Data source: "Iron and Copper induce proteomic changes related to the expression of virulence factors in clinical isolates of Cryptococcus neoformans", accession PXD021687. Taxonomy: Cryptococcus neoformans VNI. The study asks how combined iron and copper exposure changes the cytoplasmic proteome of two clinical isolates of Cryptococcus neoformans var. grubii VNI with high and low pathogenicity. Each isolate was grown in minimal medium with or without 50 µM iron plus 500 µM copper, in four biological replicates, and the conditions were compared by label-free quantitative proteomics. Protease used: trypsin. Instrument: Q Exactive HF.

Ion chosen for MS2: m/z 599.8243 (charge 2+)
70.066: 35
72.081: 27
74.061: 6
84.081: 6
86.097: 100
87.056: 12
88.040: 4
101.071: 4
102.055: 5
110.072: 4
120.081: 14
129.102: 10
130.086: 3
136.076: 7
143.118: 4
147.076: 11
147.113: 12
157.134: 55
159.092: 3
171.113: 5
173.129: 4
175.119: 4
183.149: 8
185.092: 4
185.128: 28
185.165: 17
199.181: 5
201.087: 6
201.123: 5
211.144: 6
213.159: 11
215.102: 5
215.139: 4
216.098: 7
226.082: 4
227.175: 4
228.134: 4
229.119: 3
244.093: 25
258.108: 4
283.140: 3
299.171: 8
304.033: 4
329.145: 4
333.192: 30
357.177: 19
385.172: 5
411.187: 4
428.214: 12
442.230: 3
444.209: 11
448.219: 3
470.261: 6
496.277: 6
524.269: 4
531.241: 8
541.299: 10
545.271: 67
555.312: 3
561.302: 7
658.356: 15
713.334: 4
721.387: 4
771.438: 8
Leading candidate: ALNELIPDWK [99%]
PTMs: none | Formula: C56H87N13O16 | Bond coverage: 8 of 9 | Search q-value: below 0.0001 | Species: Cryptococcus neoformans | Neutral mass: 1197.634 Da
Annotation: 70.066 [imm P]; 84.081 [imm K-NH3]; 86.097 [imm L/I]; 87.056 [imm N]; 88.040 [imm D]; 102.055 [imm E]; 129.102 [y1-H2O]; 130.086 [y1-NH3]; 147.113 [y1]; 157.134 [a2]; 159.092 [imm W]; 183.149 [internal-IP-CO]; 185.128 [b2]; 199.181 [internal-LI-CO]; 211.144 [internal-IP]; 216.098 [internal-NE-CO]; 226.082 [internal-NE-H2O]; 227.175 [internal-LI]; 228.134 [internal-LN]; 244.093 [internal-NE]; 299.171 [b3]; 333.192 [y2]; 357.177 [internal-LNE]; 411.187 [b4-NH3]; 428.214 [b4]; 442.230 [y7-NH3++]; 448.219 [y3]; 470.261 [internal-LNEL]; 524.269 [b5-NH3]; 541.299 [b5]; 545.271 [y4]; 658.356 [y5]; 771.438 [y6]
Further peaks fit a co-eluting peptide: GDGVILLSPAEQ [z=2] - 147.076 [y1]; 329.145 [b4]; 444.209 [y4]; 531.241 [y5]; 555.312 [b6]